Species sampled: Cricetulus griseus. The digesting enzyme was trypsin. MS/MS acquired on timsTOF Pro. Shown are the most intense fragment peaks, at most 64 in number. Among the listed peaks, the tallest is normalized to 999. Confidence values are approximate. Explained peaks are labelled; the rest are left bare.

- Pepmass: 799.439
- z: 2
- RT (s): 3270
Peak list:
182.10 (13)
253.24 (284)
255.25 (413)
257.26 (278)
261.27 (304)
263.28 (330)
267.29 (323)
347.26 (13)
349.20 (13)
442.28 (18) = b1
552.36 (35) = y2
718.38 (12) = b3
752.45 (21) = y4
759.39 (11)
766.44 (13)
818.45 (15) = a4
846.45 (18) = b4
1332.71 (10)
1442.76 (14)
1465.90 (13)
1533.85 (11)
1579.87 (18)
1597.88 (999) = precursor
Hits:
  (+304.21)-HEFQAETK(+304.21) (confidence 90%)
Formula: C59[13C]14H114N14[15N]4O21 | Intensity explained: 35% | Cleavages seen: 4 of 7 | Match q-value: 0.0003 | Measured neutral mass: 1596.863 Da